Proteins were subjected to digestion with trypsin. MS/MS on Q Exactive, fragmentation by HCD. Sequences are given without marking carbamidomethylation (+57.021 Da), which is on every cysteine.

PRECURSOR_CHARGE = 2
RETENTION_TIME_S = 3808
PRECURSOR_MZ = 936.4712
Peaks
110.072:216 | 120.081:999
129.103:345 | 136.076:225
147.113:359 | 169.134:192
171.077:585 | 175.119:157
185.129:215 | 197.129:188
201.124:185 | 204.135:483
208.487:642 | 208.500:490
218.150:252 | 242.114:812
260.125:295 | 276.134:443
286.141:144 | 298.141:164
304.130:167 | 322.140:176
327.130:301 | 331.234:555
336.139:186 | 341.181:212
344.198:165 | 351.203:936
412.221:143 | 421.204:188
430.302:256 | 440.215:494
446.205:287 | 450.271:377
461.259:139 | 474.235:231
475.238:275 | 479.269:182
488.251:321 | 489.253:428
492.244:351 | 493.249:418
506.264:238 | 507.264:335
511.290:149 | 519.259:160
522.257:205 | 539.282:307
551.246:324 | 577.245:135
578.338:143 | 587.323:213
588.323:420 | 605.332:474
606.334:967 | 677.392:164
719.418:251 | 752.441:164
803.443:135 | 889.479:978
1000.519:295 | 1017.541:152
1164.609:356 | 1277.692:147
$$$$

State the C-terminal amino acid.
Lysine (K).

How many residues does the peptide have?
The peptide is 17 residues long.

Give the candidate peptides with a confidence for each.
STAFGMLFQPDNLVFGK (high, 99%)

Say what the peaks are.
{"120.081": "Imm-F", "129.103": "y1-H2O", "147.113": "y1", "171.077": "b2-H2O", "204.135": "y2", "242.114": "b3-H2O", "260.125": "b3", "276.134": "int. AFG", "327.130": "int. PDN", "336.139": "int. FGM", "351.203": "y3", "440.215": "int. PDNL", "446.205": "b5-H2O", "450.271": "y4", "539.282": "int. PDNLV", "577.245": "b6-H2O", "677.392": "y6", "889.479": "y8", "1000.519": "y9-NH3", "1017.541": "y9", "1164.609": "y10", "1277.692": "y11"}

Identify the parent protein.
Tubulin domain-containing protein (A0A1I8IHF7), residues 422 to 438 (other genes whose proteins hold it: 1).

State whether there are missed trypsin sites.
The peptide contains none.

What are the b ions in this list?
b3.

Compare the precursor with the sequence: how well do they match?
The computed m/z is 936.4717; the error is therefore -0.5 ppm.